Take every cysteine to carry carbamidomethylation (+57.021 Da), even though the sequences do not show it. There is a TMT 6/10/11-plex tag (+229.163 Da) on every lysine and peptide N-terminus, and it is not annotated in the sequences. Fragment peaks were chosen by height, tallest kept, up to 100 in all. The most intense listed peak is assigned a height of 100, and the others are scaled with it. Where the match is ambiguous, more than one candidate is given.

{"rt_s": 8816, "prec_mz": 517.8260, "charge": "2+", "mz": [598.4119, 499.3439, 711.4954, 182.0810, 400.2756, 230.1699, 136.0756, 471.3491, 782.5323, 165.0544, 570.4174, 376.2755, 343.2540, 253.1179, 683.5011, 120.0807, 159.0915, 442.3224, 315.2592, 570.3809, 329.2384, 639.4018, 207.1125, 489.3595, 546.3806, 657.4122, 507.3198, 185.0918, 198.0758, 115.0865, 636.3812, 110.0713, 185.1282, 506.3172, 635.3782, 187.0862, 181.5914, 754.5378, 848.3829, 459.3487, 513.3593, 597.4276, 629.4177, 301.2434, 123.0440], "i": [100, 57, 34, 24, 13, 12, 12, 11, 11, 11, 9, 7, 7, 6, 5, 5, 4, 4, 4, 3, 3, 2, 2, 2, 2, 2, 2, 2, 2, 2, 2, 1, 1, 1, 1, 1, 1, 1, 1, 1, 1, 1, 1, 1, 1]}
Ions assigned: {"y1 +Y": 182.0810, "y2 +A": 253.1179, "y6": 635.3782, "b1 +I": 343.2540, "b2 +G": 400.2756, "b3 +V": 499.3439, "b4 +V": 598.4119, "b5 +I": 711.4954, "b6 +A": 782.5323, "a1": 315.2592, "a3": 471.3491, "a4": 570.4174, "a5": 683.5011, "a6": 754.5378, "int(IA)": 185.1282, "imm(Y)": 136.0756, "cleaved tag": 230.1699}
First choice: IGVVIAAY
Match probability: 99%
Mods: only the fixed ones
Formula: C47[13C]4H84N9[15N]O12
Error: -0.0 ppm
Share of listed intensity explained: 82%
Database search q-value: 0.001

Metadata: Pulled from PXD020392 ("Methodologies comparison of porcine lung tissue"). The material is from Sus scrofa domesticus. The sample: material: lung tissue; tmt mix: control and hydrogen sulfide inhalation lung samples; fraction: fraction 4. Enzymatic digestion was performed using trypsin. Mass spectrometer Orbitrap Fusion Lumos, fragmentation HCD.